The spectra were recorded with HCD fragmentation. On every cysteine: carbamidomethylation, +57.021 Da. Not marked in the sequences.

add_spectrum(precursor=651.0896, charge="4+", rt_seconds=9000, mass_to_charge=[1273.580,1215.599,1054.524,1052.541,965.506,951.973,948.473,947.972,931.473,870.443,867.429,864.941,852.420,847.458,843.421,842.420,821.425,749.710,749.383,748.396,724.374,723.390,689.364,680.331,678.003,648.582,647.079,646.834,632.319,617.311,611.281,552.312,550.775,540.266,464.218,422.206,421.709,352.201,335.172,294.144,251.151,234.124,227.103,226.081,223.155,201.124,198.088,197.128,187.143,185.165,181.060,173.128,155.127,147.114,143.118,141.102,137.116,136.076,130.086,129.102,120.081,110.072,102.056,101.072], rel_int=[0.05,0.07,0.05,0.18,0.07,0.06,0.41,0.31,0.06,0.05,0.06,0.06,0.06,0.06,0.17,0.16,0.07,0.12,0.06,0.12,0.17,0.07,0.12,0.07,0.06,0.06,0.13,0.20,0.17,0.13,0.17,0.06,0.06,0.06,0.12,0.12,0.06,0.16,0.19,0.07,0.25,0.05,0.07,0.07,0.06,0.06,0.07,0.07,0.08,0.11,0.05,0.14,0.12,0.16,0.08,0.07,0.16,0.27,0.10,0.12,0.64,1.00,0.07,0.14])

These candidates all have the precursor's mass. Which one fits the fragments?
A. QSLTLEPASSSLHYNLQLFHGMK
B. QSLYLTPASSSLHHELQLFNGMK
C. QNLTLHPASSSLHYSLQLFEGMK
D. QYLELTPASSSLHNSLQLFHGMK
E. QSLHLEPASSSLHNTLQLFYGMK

QNLTLHPASSSLHYSLQLFEGMK, labeled C.

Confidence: secure
Peak labels: 101.072 is a1; 102.056 is immonium E; 110.072 is immonium H; 120.081 is immonium F; 129.102 is y1-18; 130.086 is y1-17; 136.076 is immonium Y; 147.114 is y1; 173.128 is internal-SL-28; 201.124 is internal-SL; 223.155 is internal-LH-28; 226.081 is b2-17; 251.151 is internal-LH; 335.172 is y3; 464.218 is y4; 552.312 is b5-18; 611.281 is y5; 632.319 is y17^3; 646.834 is prec-17^4; 647.079 is prec-17^4 isotope; 678.003 is y18^3; 689.364 is b6-18; 724.374 is y6; 749.383 is y20^3; 749.710 is y20^3 isotope; 852.420 is y7; 947.972 is y17^2; 948.473 is y8-17; 965.506 is y8; 1052.541 is y9; 1215.599 is y10